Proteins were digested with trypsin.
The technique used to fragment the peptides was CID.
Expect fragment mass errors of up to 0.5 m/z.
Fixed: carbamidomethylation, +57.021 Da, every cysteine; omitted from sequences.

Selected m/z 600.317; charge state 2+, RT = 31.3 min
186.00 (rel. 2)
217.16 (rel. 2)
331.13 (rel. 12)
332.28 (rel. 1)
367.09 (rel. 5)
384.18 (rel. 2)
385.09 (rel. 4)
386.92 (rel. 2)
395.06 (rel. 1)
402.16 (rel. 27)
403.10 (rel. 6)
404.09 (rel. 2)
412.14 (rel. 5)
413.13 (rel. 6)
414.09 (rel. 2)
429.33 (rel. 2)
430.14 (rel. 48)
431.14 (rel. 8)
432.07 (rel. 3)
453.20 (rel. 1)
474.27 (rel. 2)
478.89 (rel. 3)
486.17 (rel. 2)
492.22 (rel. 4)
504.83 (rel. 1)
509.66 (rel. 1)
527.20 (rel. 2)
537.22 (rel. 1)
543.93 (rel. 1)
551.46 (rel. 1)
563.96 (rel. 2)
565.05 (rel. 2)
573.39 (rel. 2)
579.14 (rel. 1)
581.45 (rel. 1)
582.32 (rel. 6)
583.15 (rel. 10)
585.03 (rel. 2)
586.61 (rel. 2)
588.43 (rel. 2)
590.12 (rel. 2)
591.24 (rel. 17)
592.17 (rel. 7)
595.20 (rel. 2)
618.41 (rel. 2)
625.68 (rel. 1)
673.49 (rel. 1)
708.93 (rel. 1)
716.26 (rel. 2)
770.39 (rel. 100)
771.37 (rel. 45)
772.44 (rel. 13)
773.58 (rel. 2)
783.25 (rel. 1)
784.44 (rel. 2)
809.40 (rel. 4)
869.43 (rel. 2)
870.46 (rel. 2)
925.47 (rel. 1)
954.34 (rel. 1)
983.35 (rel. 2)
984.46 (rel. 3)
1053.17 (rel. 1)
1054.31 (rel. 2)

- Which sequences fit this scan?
  TDNVPAQDIVK
Assignment confidence: 99%

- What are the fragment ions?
  217.16 [b2] | 331.13 [b3] | 402.16 [a4] | 412.14 [b4-H2O] | 413.13 [b4-NH3] | 414.09 [b4-NH3 iso1] | 430.14 [b4] | 431.14 [b4 iso1] | 474.27 [y4] | 492.22 [y9++] | 527.20 [b5] | 591.24 [prec-H2O++] | 770.39 [y7] | 771.37 [y7 iso1] | 869.43 [y8] | 983.35 [y9]

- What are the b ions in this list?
  b2, b3, b4 and b5.

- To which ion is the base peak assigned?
  m/z 770.39 is labelled y7, which refers to the last 7 residues (PAQDIVK), charge 1+.

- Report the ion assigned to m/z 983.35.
  Assignment for m/z 983.35: y9, i.e. the last 9 residues (NVPAQDIVK), charge 1+.

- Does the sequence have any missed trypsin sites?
  None were missed.